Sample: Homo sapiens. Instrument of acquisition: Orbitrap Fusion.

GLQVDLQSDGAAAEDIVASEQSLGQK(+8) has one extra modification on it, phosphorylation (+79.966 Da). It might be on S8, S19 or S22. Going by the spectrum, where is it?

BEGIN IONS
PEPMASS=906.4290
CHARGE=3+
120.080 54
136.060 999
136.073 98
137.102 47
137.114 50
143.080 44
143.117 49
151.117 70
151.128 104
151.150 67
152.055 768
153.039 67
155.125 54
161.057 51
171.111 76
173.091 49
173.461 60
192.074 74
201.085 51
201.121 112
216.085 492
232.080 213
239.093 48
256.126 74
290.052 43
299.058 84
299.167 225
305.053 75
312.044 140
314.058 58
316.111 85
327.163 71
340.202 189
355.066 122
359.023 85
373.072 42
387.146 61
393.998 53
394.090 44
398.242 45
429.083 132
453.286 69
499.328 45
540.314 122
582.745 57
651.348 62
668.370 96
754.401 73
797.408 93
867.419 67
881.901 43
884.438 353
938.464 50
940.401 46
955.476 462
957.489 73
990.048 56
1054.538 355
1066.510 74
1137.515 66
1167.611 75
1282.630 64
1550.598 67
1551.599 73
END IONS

With the modification at S8, the peptide reads GLQVDLQS(ph)DGAAAEDIVASEQSLGQK(+8). Evidence: y8 at 884.438, y9 at 955.476 and y10 at 1054.538. Fits S8. Does not fit S19. A modification at S8 accounts for y8 at 884.438, y9 at 955.476 and y10 at 1054.538, whereas one at S22 does not.

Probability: 99%
Peak annotations:
y1-H2O 137.11
a2 143.12
y1 155.13
b2 171.11
b3 299.17
internal-AED 316.11
y3 340.20
internal-AAED 387.15
b4 398.24
y4 453.29
y5 540.31
y6-NH3 651.35
y6 668.37
b7 754.40
y7 797.41
y8-NH3 867.42
y8 884.44
b9-H3PO4 938.46
y9 955.48
y10 1054.54
b11-H3PO4 1066.51
b12-H3PO4 1137.52
y11 1167.61
y12 1282.63
b15 1550.60
b15 isotope 1551.60